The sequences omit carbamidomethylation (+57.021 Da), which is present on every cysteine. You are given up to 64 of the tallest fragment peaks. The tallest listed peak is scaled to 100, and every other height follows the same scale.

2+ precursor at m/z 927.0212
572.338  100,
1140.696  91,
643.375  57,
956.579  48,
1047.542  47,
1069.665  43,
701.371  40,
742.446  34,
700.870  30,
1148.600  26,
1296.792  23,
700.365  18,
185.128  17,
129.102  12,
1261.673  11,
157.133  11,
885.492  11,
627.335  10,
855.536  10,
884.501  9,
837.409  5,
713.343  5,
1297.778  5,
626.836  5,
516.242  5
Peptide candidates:
1. ALEDQGVALTIVAPQSLK (high, 99%)
Theoretical neutral mass: 1852.0306 Da | Bonds covered: 9 of 17 | Taxon: Pseudomonas putida | Residues whose order the peaks leave open: A1-L2, E3-Q5, G6-V7, P14-K18
Peak identities: 572.338 is y5; 1140.696 is y11; 643.375 is y6; 956.579 is y9; 1069.665 is y10; 742.446 is y7; 1296.792 is y13; 185.128 is b2; 129.102 is y1-H2O; 157.133 is a2; 855.536 is y8; 713.343 is b7
Another precursor seems to contribute: LDRFVEAGACGTAAVITPIGGIEYNGK [z=3] - 837.409 is y8; 1047.542 is y10; 1148.600 is y11; 1261.673 is y12

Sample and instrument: Source organism: Pseudomonas putida KT2440. Proteins were subjected to digestion with trypsin. What were the spectra measured on? LTQ Orbitrap XL.